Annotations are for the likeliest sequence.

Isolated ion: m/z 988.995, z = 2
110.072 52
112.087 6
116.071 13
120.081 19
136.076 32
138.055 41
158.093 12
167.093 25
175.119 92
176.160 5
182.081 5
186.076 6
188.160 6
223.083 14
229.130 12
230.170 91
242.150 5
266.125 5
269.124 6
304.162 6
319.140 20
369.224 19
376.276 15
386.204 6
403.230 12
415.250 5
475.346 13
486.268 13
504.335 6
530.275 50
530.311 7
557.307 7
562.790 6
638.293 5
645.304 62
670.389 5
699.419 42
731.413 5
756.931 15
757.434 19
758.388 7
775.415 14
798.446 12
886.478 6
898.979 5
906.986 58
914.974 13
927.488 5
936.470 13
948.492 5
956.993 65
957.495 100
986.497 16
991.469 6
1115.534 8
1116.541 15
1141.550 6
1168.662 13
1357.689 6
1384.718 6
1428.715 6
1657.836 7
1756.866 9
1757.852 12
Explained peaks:
immonium R-NH3 112.087
y1-NH3 158.093
y1 175.119
tag ion 230.170
y2 304.162
y3-NH3 386.204
y3 403.230
b2 415.250
y4-CH4SO 486.268
b3 530.275
y5-CH4SO 557.307
b4 645.304
y6-CH4SO 670.389
b5 758.388
y7-CH4SO 798.446
y8-CH4SO 927.488
parent-CH4SO^2 956.993
parent-CH4SO^2 13C 957.495
b6 986.497
b7 1115.534
Top candidate: [+229.1629]-GQDDLK[+100.0160]EQLAM[+15.9949]VER
Certainty: 0.90
Formula: C79[13C]4H138N21[15N]O31S
Monoisotopic mass: 1975.9724 Da
Share of listed intensity explained: 48%
Bond coverage: 9 of 13
Protein's organism: Mus musculus
Order not fixed by the main ion series: G1-Q2, Q8-M11

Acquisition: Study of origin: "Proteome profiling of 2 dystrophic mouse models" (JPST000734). organism=Mus musculus. Experimental condition: strain: C57BL/6 background; material: tibialis anterior muscle; health: mixed: healthy and Duchenne muscular dystrophy models; multiplexed genotypes: wild type, mdx, mdx52 (3 mice each); fraction: IEF fraction 06. The proteins were cleaved with trypsin. MS2 spectra: HCD, acquired on Q Exactive.